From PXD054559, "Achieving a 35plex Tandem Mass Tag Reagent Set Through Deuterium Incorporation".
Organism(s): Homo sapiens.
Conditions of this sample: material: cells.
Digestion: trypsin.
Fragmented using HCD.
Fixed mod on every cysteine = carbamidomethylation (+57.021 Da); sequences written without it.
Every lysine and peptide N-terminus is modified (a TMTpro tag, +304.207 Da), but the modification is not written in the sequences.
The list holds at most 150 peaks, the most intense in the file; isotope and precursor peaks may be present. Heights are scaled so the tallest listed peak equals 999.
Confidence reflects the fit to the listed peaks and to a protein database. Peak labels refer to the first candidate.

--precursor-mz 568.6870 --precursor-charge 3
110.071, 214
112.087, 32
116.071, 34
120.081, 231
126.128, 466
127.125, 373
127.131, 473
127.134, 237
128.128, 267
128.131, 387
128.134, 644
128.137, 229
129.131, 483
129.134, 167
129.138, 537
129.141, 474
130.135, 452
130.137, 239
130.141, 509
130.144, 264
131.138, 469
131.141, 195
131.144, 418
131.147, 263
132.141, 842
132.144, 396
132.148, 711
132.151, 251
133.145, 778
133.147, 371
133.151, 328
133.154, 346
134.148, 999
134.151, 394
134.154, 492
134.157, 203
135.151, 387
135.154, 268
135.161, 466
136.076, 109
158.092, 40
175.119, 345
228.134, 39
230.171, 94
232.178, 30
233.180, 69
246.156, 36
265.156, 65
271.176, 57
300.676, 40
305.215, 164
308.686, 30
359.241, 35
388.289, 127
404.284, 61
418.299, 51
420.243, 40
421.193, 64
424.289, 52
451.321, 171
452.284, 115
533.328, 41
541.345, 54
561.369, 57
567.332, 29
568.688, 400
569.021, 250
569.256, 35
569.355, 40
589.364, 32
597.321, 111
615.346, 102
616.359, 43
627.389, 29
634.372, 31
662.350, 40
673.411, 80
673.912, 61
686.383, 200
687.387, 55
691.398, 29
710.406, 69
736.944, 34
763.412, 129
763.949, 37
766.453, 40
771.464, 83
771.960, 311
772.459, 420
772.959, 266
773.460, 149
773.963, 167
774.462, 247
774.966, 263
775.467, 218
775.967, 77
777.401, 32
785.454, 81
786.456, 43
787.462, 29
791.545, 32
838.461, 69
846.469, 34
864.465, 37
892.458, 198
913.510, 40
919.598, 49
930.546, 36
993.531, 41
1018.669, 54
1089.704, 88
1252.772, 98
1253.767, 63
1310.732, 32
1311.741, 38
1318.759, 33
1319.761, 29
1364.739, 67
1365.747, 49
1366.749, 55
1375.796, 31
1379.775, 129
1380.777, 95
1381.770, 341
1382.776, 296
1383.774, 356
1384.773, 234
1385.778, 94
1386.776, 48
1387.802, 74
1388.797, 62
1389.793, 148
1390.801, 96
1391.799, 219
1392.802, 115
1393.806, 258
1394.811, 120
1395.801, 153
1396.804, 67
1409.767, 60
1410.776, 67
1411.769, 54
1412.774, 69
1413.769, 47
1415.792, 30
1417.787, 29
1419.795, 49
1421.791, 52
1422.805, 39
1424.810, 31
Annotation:
175.119: y_1 +R
246.156: y_2 +A
359.241: y_3 +L
791.545: y_4 +K
919.598: y_5 +Q
1018.669: y_6 +V
1089.704: y_7 +A
1252.772: y_8 +Y
452.284: b_1 +F
615.346: b_2 +Y
686.383: b_3 +A
785.454: b_4 +V
913.510: b_5 +Q
673.411: b_6(2+) +K
158.092: y_1-NH3
424.289: a_1
568.688: p(3+)
112.087: imm. R-NH3
120.081: imm. F
136.076: imm. Y
305.215: intact tag
126.128: tag reporter
127.125: tag reporter
127.131: tag reporter
127.134: tag reporter
128.128: tag reporter
128.131: tag reporter
128.134: tag reporter
128.137: tag reporter
129.131: tag reporter
129.134: tag reporter
129.138: tag reporter
129.141: tag reporter
130.135: tag reporter
130.137: tag reporter
130.141: tag reporter
130.144: tag reporter
131.138: tag reporter
131.141: tag reporter
131.144: tag reporter
131.147: tag reporter
132.141: tag reporter
132.144: tag reporter
132.148: tag reporter
132.151: tag reporter
133.145: tag reporter
133.147: tag reporter
133.151: tag reporter
133.154: tag reporter
134.148: tag reporter
134.151: tag reporter
134.154: tag reporter
134.157: tag reporter
135.151: tag reporter
135.154: tag reporter
135.161: tag reporter
569.021: p(3+) 13C
569.355: p(3+) 13C2
673.912: b_6(2+) 13C
687.387: b_3 13C
786.456: b_4 13C
787.462: b_4 13C2
1253.767: y_8 13C
Candidate sequences:
1) FYAVQKLAR [high, 99%]
Calculated mass: 1703.0380 Da
Share of listed intensity explained: 68%
Protein: MICOS complex subunit MIC60 (IMMT, Q16891)
Species: Homo sapiens
Measured neutral mass: 1703.039 Da
Order taken from the database: none